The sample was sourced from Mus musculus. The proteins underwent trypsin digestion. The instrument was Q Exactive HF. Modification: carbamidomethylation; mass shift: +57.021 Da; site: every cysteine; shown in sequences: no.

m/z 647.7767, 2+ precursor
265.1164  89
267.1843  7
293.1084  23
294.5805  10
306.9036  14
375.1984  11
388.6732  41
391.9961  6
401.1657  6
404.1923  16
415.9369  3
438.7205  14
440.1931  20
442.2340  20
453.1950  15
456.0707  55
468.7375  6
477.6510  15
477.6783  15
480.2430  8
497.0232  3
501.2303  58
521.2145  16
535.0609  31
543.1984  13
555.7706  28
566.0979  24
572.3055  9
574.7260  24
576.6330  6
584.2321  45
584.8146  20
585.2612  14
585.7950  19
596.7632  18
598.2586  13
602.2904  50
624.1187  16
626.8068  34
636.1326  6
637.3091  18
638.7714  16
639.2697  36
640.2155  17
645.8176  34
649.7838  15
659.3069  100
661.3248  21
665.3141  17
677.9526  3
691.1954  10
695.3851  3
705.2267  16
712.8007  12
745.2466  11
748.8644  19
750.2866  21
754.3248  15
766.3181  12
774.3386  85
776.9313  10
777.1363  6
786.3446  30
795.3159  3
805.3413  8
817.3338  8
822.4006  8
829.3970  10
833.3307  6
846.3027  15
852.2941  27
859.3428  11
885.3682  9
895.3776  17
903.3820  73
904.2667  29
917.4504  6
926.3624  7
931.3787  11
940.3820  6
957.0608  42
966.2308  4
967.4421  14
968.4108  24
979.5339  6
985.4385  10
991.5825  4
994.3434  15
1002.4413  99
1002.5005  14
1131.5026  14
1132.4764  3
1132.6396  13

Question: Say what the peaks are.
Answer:
265.1164 a2
293.1084 b2
401.1657 VEDG internal
521.2145 b4
585.2612 y6-NH3
602.2904 y6
638.7714 precursor-H2O++
639.2697 precursor-NH3++
659.3069 y7
774.3386 y8
833.3307 b8-H2O
885.3682 y9-H2O
903.3820 y9
985.4385 y10-NH3
1002.4413 y10
1131.5026 y11

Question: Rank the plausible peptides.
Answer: YEVEDGTGPN[Deamidated]GR
Estimated probability: 0.90

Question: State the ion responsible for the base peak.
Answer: The peak at m/z 659.3069 is assigned to y7, which represents the last 7 residues (GTGPNGR), charge 1+.